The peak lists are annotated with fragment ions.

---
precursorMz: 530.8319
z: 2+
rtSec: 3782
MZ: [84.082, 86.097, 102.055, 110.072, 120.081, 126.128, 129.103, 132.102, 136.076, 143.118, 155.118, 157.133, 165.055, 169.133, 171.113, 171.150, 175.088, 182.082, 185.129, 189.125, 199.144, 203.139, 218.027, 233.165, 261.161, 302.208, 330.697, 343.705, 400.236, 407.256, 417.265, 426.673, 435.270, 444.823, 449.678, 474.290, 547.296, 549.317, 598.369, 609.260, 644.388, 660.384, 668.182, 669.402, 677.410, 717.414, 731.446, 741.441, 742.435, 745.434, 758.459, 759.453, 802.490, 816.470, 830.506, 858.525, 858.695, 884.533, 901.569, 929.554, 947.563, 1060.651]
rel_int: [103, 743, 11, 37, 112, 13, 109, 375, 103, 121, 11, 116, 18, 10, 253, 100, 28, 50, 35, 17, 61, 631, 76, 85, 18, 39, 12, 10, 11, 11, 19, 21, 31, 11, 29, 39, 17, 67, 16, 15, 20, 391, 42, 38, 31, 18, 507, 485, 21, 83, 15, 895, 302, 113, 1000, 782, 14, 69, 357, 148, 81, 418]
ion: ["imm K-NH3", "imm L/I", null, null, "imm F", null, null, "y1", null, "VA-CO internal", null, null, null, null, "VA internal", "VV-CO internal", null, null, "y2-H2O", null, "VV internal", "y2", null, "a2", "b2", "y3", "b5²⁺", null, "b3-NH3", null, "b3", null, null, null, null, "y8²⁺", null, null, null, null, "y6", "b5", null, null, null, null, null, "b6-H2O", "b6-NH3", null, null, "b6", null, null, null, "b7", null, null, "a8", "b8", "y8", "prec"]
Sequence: LFRDKVVAL, very high
Mass error: +4.9 ppm
Source protein: ADP-ribosylation factor GTPase-activating protein 1 (ARFGAP1, Q8N6T3)
Protein positions: 110-118
Species: Homo sapiens
Neutral mass: 1059.649 Da

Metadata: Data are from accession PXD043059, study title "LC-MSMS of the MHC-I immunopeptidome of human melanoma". organism=Homo sapiens. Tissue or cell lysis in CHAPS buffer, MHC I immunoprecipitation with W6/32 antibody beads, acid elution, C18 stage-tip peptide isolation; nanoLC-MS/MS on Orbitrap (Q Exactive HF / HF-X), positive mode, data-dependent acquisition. The sample: extract: MHC class I immunoprecipitated peptides. Prep note: protease digestion skipped.